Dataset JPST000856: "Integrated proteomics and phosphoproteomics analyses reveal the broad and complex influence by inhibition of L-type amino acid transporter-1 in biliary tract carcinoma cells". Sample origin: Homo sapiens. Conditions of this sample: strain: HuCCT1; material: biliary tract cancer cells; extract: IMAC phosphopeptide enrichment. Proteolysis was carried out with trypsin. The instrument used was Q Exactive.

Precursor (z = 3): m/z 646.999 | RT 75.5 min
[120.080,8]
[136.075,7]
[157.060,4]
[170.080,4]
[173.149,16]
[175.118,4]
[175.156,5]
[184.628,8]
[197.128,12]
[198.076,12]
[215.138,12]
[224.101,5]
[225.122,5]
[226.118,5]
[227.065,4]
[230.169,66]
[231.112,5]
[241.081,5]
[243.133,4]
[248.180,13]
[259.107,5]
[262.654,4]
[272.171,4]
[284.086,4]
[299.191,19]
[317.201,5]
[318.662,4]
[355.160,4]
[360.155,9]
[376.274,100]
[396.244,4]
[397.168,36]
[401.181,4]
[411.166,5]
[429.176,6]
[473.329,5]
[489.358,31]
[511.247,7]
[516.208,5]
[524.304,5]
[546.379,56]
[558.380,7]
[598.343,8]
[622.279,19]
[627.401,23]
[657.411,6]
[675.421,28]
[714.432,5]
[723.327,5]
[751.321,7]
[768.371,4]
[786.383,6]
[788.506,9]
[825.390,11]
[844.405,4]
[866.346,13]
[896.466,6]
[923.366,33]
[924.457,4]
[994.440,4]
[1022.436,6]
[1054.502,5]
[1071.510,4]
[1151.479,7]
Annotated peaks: 376.274: y1 +K(tmt) | 489.358: y2 +L | 546.379: y3 +G | 675.421: y4 +E | 788.506: y5 +L | 397.168: b1 +(tmt)-S(ph) | 622.279: b3 +PQ | 751.321: b4 +E | 866.346: b5 +D | 923.366: b6 +G | 1022.436: b7 +V | 1151.479: b8 +E | 657.411: y4-H2O | 396.244: b2-H3PO4 | 524.304: b3-H3PO4 | 768.371: b5-H3PO4 | 825.390: b6-H3PO4 | 924.457: b7-H3PO4 | 723.327: a4 | 994.440: a7 | 215.138: internal EL-CO | 225.122: internal EL-H2O | 226.118: internal PQ | 243.133: internal EL | 355.160: internal PQE | 230.169: intact tag
Ranked matches:
1) (tmt)-S(ph)PQEDGVELEGLK(tmt): secure, 99%
Modifications: a TMT 6/10/11-plex tag on the N-terminus, phosphorylation on S1 and a TMT 6/10/11-plex tag on K13; Chemical formula: C75[13C]8H138N17[15N]2O31P; Theoretical neutral mass: 1937.9753 Da; Matched intensity: 64%; Bonds covered: 11 of 12; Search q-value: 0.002; Source protein: DNA topoisomerase 2-alpha (TOP2A, P11388); Organism: Homo sapiens; Observed mass: 1937.975 Da; Cleavage: one end was not made by the enzyme